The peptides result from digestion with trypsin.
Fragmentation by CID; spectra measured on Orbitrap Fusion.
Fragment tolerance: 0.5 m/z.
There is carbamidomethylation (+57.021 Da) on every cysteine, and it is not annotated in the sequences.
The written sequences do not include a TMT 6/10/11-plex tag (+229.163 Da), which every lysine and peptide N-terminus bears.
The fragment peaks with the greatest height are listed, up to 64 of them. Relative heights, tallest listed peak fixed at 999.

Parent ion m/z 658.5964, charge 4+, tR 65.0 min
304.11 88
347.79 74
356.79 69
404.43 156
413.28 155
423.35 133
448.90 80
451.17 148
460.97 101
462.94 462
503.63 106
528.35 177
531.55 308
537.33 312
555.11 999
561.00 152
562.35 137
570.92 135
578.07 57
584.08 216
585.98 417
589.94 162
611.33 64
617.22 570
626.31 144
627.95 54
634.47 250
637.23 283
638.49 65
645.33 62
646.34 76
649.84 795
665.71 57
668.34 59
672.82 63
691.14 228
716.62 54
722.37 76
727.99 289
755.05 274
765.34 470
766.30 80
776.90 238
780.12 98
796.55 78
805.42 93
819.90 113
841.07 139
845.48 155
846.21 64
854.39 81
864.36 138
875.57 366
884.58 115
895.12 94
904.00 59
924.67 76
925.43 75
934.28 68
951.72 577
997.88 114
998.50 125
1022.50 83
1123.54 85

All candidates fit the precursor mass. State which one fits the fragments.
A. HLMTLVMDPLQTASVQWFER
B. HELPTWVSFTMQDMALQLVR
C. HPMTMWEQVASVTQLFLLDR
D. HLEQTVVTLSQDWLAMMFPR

It's A: HLMTLVMDPLQTASVQWFER. Match counts for b and y ions: 27 for A, 7 for B, 3 for C and 3 for D.

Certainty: almost certain
Fragment assignments: y2 (304.11), b4(2+) (356.79), b5(2+) (413.28), y3 (451.17), b6(2+) (462.94), b7(2+) (528.35), y9(2+) (562.35), b8(2+) (585.98), b3 (611.33), y10(2+) (626.31), b9(2+) (634.47), y4 (637.23), b10(2+) (691.14), y12-18(2+) (722.37), b11(2+) (755.05), y5 (765.34), y5+i (766.30), b12-18(2+) (796.55), b12(2+) (805.42), b13(2+) (841.07), y14-18(2+) (845.48), y14(2+) (854.39), y6 (864.36), b14-18(2+) (875.57), b14(2+) (884.58), y15-18(2+) (895.12), y15(2+) (904.00), b6 (924.67), y7 or y16-18(2+) (951.72), b16(2+) (998.50), y8 (1022.50), y9 (1123.54)